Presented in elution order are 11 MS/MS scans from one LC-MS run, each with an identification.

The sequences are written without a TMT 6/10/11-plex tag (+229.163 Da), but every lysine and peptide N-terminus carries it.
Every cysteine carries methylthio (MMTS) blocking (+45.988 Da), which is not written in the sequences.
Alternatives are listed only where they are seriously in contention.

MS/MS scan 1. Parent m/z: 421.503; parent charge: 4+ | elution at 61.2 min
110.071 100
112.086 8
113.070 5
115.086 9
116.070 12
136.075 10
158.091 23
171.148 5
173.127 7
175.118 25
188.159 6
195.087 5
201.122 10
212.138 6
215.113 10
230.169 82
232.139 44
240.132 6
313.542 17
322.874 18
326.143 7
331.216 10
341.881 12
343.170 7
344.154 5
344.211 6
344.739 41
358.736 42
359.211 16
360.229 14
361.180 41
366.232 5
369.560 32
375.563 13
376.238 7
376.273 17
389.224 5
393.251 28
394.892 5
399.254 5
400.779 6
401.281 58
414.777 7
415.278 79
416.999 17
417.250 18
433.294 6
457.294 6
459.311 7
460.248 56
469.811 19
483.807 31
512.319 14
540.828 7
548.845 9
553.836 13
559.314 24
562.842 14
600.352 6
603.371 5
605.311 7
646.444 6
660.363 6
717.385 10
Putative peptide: EKLHGTVVEGR
Match probability: 99%
Modified residues: only the fixed ones
Annotated peaks:
mz,ion
110.071,Imm-H
230.169,tag ion
415.278,b3++
460.248,y4
232.139,y2
358.736,b2++
361.180,y3
483.807,b4++
175.118,y1
559.314,y5
158.091,y1-NH3
417.250,p-NH3++++
322.874,b4+++
416.999,p-H2O++++
359.211,b1
562.842,b6++
512.319,b5++
375.563,b6+++
553.836,b6-H2O++
341.881,b5+++
201.122,int(TV)
717.385,y7
331.216,a1
215.113,y2-NH3
112.086,Imm-R-NH3
343.170,y3-H2O
173.127,int(TV-CO)
660.363,y6
603.371,b7-H2O++
195.087,int(HG)
344.154,y3-NH3

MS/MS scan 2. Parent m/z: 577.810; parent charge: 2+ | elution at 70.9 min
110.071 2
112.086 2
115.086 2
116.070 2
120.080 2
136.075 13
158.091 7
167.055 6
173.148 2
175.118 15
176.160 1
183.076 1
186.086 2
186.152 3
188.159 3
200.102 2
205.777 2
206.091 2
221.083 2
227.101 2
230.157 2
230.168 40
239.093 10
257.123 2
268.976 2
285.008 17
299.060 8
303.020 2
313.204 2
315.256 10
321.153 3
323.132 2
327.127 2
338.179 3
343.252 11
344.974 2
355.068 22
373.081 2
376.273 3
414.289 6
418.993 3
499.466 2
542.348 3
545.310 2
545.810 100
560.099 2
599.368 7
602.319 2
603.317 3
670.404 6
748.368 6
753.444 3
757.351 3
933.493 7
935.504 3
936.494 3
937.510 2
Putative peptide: IAQGAM[Oxidation]YR
Match probability: 99%
Modified residues: oxidation on M6
Annotated peaks:
mz,ion
545.810,p-CH4SO++
230.168,tag ion
175.118,y1
136.075,Imm-Y
343.252,b1
315.256,a1
158.091,y1-NH3
599.368,b4
670.404,b5
748.368,y7-CH4SO
414.289,b2
542.348,b3
753.444,b6-CH4SO
338.179,y2
321.153,y2-NH3
112.086,Imm-R-NH3
257.123,int(AQG)

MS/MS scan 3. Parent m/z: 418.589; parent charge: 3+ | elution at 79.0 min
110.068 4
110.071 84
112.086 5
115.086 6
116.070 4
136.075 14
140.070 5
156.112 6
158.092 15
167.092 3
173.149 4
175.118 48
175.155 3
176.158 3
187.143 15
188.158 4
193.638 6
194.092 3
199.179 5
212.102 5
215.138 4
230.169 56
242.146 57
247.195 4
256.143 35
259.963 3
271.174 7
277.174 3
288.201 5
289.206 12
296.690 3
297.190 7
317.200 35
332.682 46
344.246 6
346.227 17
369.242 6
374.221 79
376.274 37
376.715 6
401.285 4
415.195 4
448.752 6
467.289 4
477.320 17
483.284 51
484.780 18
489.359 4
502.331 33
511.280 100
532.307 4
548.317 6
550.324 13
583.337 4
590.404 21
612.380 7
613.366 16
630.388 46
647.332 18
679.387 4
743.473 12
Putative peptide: SGHIQTLLR
Match probability: 99%
Modified residues: only the fixed ones
Annotated peaks:
mz,ion
511.280,b3
110.071,Imm-H
374.221,b2
242.146,int(IQ)
230.169,tag ion
483.284,a3
175.118,y1
630.388,y5
317.200,b1
256.143,b3++
502.331,y4
346.227,a2
613.366,y5-NH3
187.143,int(TL-CO)
158.092,y1-NH3
289.206,a1
743.473,y6
271.174,y2-NH3
612.380,y5-H2O
376.715,b5++
112.086,Imm-R-NH3
288.201,y2
401.285,y3
215.138,int(TL)

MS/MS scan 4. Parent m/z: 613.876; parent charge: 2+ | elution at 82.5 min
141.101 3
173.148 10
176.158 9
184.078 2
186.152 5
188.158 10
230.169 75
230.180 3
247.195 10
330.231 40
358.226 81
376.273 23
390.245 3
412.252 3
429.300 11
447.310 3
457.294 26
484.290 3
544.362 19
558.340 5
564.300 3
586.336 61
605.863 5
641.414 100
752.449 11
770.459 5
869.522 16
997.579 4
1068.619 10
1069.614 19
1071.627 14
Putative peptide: QVEPPAK
Match probability: 99%
Modified residues: only the fixed ones
Annotated peaks:
mz,ion
641.414,y4
358.226,b1
230.169,tag ion
586.336,b3
330.231,a1
457.294,b2
376.273,y1
544.362,y3
869.522,y6
429.300,a2
752.449,y5-H2O
770.459,y5
558.340,a3
447.310,y2

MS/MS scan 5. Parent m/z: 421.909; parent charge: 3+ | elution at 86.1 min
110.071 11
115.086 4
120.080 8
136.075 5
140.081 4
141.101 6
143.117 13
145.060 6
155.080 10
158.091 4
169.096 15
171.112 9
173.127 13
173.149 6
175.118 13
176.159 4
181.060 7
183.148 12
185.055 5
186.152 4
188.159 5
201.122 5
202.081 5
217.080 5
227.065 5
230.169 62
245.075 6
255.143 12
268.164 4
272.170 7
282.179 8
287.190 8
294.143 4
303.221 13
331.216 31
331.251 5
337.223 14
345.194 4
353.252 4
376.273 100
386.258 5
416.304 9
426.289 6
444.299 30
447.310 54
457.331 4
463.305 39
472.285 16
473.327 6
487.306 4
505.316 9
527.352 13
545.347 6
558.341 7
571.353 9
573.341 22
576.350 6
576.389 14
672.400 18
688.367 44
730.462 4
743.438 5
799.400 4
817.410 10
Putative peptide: TLEDEAK
Match probability: 99%
Modified residues: only the fixed ones
Annotated peaks:
mz,ion
376.273,y1
230.169,tag ion
447.310,y2
688.367,b4
331.216,b1
444.299,b2
573.341,b3
303.221,a1
817.410,b5
416.304,a2
558.341,y3-H2O
245.075,int(ED)
576.350,y3
545.347,a3
426.289,b2-H2O
217.080,int(ED-CO)
227.065,int(ED-H2O)
799.400,b5-H2O

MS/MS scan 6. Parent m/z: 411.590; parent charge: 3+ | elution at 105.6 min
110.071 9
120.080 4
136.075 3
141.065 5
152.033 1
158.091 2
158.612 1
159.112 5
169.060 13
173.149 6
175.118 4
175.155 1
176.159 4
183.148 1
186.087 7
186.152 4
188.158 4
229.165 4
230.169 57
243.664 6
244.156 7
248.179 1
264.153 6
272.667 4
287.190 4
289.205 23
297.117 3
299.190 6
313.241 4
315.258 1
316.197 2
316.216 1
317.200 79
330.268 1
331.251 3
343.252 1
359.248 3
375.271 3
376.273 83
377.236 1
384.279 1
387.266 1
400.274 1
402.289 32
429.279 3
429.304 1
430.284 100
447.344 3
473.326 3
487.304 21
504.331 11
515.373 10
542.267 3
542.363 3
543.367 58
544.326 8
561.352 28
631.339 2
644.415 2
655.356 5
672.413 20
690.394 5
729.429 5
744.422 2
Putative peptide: SLLEGQK
Match probability: 99%
Modified residues: only the fixed ones; Protein match: Aldehyde dehydrogenase family 3 member A2 (Aldh3a2, P30839)
Annotated peaks:
mz,ion
430.284,b2
376.273,y1
317.200,b1
543.367,b3
230.169,tag ion
402.289,a2
561.352,y3
289.205,a1
487.304,y2-NH3
672.413,b4
504.331,y2
515.373,a3
544.326,y3-NH3
186.087,int(GQ)
244.156,y2-NH3++
729.429,b5
690.394,y4
272.667,y3-NH3++
359.248,y1-NH3
158.091,int(GQ-CO)
644.415,a4

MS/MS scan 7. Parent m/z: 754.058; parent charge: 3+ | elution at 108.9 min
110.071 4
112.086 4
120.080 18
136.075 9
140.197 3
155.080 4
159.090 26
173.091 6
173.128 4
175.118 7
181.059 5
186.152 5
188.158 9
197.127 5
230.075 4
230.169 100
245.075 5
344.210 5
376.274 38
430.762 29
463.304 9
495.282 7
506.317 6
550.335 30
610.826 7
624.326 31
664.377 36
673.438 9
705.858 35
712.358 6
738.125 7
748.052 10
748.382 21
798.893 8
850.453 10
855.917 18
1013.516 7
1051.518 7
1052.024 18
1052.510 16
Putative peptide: TKGDEEEYWNSSK
Match probability: 99%
Modified residues: only the fixed ones
Annotated peaks:
mz,ion
230.169,tag ion
376.274,y1
664.377,y4
705.858,b8++
624.326,b7++
550.335,y3
430.762,b4++
159.090,Imm-W
748.382,p-NH3+++
855.917,b10++
748.052,p-H2O+++
850.453,y5
463.304,y2
136.075,Imm-Y
798.893,b9++
495.282,b5++
1013.516,y6
245.075,int(DE)

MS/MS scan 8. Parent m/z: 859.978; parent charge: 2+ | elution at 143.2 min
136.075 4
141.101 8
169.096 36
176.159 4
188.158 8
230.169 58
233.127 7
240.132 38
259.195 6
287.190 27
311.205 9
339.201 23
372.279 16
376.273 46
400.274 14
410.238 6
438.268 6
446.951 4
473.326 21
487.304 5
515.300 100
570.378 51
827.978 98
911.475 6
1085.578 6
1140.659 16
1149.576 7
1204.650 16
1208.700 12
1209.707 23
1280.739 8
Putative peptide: GLDPYNM[Oxidation]LPPK
Match probability: 99%
Modified residues: oxidation on M7
Annotated peaks:
mz,ion
515.300,b3
827.978,p-CH4SO++
230.169,tag ion
570.378,y3
376.273,y1
287.190,b1
473.326,y2
372.279,a2
1204.650,y8
1140.659,y8-CH4SO
400.274,b2
1149.576,b8
259.195,a1
1085.578,b8-CH4SO
487.304,a3
136.075,Imm-Y

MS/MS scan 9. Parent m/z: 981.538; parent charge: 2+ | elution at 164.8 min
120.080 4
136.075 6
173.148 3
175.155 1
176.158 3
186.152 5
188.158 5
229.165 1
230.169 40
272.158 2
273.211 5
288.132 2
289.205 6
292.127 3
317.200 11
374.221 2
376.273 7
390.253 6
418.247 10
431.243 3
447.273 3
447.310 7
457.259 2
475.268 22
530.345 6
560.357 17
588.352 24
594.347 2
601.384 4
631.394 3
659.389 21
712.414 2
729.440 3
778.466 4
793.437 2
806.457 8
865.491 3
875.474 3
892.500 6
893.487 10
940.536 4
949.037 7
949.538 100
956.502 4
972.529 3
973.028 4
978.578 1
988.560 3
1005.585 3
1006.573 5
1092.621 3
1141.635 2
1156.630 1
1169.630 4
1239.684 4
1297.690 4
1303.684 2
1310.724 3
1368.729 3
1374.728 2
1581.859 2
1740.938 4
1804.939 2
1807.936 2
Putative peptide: STGLAFSLYQAM[Oxidation]AK
Match probability: 99%
Modified residues: oxidation on M12
Annotated peaks:
mz,ion
949.538,p-CH4SO++
230.169,tag ion
588.352,b4
475.268,b3
659.389,b5
560.357,a4
317.200,b1
418.247,b2
893.487,b7
806.457,b6
376.273,y1
447.310,y2
289.205,a1
136.075,Imm-Y
390.253,a2
892.500,y6-CH4SO
530.345,y3-CH4SO
1006.573,b8
601.384,y4-CH4SO
778.466,a6
973.028,p-NH3++
1169.630,b9
956.502,y6
1239.684,y9-CH4SO
1297.690,b10
120.080,Imm-F
1368.729,b11
631.394,a5
729.440,y5-CH4SO
988.560,b8-H2O
1005.585,y7-CH4SO
1092.621,y8-CH4SO
447.273,a3
875.474,b7-H2O
292.127,int(YQ)
865.491,a7
972.529,p-H2O++
1310.724,y10-CH4SO
793.437,y5
457.259,b3-H2O
1141.635,a9
272.158,int(TGL)
1303.684,y9
1374.728,y10
594.347,y3
978.578,a8

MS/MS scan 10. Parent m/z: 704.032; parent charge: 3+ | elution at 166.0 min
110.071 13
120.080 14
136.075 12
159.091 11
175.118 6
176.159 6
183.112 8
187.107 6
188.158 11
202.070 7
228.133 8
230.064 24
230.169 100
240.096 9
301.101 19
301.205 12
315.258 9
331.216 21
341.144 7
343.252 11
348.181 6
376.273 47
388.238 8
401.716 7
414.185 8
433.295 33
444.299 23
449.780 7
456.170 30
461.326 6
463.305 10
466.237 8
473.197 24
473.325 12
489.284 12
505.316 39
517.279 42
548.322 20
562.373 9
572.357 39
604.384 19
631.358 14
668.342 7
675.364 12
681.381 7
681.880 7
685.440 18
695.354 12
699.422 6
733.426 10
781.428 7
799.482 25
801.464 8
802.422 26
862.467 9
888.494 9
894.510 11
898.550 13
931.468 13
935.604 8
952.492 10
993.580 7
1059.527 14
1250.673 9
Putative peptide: TIQLNVCNSEEVEK
Match probability: 99%
Modified residues: only the fixed ones
Annotated peaks:
mz,ion
230.169,tag ion
376.273,y1
572.357,b3
505.316,y2
799.482,b5
444.299,b2
331.216,b1
604.384,y3
685.440,b4
898.550,b6
733.426,y4
862.467,y5

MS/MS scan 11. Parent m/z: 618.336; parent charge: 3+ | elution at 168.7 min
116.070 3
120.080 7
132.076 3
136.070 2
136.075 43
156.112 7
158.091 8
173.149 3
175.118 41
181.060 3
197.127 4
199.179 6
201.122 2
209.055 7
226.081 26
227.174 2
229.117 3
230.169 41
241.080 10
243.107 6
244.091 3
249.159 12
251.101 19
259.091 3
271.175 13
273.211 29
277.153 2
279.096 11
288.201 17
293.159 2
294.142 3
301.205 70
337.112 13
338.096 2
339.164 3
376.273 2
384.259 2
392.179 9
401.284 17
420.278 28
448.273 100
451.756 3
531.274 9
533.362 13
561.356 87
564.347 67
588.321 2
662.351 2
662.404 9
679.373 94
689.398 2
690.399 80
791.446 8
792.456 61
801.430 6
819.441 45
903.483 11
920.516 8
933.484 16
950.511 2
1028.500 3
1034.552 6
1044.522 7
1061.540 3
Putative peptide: AFLEENQLDYIIR
Match probability: 99%
Modified residues: only the fixed ones
Annotated peaks:
mz,ion
448.273,b2
679.373,y5
561.356,b3
690.399,b4
301.205,b1
564.347,y4
792.456,y6
819.441,b5
136.075,Imm-Y
230.169,tag ion
175.118,y1
273.211,a1
420.278,a2
226.081,int(EN-H2O)
251.101,int(DY-CO)
401.284,y3
288.201,y2
933.484,b6
533.362,a3
271.175,y2-NH3
249.159,int(YI-CO)
903.483,y7-NH3
279.096,int(DY)
241.080,int(EE-H2O)
392.179,int(LDY)
662.404,a4
920.516,y7
791.446,a5
158.091,y1-NH3
1044.522,b7-NH3
120.080,Imm-F
199.179,int(II-CO)
801.430,b5-H2O
243.107,int(NQ)
1034.552,y8
229.117,int(LD)
451.756,y7-H2O++
1061.540,b7
244.091,int(EN)
259.091,int(EE)
201.122,int(LD-CO)
227.174,int(II)
662.351,y5-NH3
277.153,int(YI)
384.259,y3-NH3

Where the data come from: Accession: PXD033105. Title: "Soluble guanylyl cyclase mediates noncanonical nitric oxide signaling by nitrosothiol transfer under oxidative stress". Species listed for the study: Mus musculus and Rattus norvegicus. Proteins were proteolysed with trypsin. The instrument used was Q Exactive HF.